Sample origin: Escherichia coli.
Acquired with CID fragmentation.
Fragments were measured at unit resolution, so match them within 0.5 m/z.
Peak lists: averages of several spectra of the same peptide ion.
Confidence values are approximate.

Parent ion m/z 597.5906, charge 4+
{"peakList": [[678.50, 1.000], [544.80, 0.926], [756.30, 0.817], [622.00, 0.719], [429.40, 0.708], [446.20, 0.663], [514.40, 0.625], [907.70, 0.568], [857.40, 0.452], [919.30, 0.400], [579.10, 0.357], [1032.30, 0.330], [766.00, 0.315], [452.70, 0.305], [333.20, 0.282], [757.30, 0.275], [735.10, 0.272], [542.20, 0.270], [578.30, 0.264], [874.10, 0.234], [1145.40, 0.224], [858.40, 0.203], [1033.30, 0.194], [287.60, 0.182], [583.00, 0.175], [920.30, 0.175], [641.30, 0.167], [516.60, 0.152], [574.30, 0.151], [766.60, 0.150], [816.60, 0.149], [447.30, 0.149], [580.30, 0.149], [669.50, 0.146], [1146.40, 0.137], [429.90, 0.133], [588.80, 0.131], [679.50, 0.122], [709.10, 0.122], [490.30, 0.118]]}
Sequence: RAQSVVDYLISKGIPADKISAR (prob. 99%)
Modified residues: none; Theoretical neutral mass: 2386.3332 Da; Protein match: Outer membrane protein A (ompA, P0A910); Species: Escherichia coli
Peak identities: y(5)++ at 287.60 | y(3)+ at 333.20 | y(8)++ at 429.40 | y(4)+ at 446.20 | y(4)+ isotope at 447.30 | y(13)+++ at 452.70 | y(14)+++ at 490.30 | y(10)++ at 514.40 | b(9)++ at 516.60 | b(5)+ at 542.20 | y(15)+++ at 544.80 | y(5)+ at 574.30 | y(11)++ at 578.30 | y(16)+++ at 583.00 | y(12)++ at 622.00 | b(6)+ at 641.30 | y(13)-H2O++ at 669.50 | y(13)++ at 678.50 | y(14)++ at 735.10 | b(7)+ at 756.30 | b(7)+ isotope at 757.30 | b(14)++ at 766.00 | y(15)++ at 816.60 | y(8)+ at 857.40 | y(8)+ isotope at 858.40 | y(16)++ at 874.10 | b(17)++ at 907.70 | b(8)+ at 919.30 | b(8)+ isotope at 920.30 | b(10)+ at 1145.40 | b(10)+ isotope at 1146.40